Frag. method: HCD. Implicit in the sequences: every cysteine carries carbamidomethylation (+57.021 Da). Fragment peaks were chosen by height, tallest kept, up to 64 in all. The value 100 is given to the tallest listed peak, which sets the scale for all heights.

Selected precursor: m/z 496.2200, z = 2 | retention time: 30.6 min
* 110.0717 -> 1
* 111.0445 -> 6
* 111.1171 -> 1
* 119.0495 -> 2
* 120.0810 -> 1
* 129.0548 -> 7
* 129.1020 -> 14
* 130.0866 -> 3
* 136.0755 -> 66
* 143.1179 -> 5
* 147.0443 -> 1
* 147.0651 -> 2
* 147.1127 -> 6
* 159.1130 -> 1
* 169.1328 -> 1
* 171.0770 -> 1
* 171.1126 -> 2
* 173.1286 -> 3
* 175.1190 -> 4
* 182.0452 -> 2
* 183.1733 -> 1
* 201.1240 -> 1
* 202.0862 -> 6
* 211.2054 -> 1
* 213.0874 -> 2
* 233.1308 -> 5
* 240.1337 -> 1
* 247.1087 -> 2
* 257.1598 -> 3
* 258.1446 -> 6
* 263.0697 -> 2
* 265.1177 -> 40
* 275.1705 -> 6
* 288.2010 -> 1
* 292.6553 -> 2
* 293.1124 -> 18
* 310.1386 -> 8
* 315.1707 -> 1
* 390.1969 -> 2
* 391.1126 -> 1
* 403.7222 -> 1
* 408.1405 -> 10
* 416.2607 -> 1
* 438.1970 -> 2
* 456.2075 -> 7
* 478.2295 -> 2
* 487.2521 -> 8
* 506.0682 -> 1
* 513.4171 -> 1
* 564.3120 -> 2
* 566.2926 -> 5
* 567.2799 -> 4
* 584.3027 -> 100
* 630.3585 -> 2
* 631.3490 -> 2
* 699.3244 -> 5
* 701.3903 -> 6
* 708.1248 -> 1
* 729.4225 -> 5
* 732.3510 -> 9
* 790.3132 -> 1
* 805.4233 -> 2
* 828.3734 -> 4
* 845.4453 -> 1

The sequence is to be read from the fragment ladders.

Precursor (2+) at m/z 496.2200: neutral mass 990.425 Da.

y series, C-terminal residue first, counted from water plus a proton (19.018):
y1 147.1127: +128.0949 = K
y2 275.1705: +128.0578 = Q
y3 390.1969: +115.0264 = D
y4 487.2521: +97.0552 = P
y5 584.3027: +97.0506 = P
y6 699.3244: +115.0217 = D
y7 828.3734: +129.0490 = E
Gap between the last y ion and the whole peptide (MH+): 163.06 = Y

b series, read from the N-terminus, starting from a proton (1.007):
b2 293.1124: +292.1051 = a gap that may be E + Y (this step gives no order)
b3 408.1405: +115.0281 = D

Match: YEDPPDQK, calculated mass 990.429 Da.

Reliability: 99%
Peak identities: 129.1020 y1-H2O; 130.0866 y1-NH3; 136.0755 imm Y; 147.1127 y1; 213.0874 int DP; 257.1598 y2-H2O; 258.1446 y2-NH3; 265.1177 a2; 275.1705 y2; 292.6553 y5^2; 293.1124 b2; 310.1386 int DPP; 390.1969 y3; 408.1405 b3; 438.1970 int PPDQ; 487.2521 y4; 566.2926 y5-H2O; 567.2799 y5-NH3; 584.3027 y5; 699.3244 y6; 828.3734 y7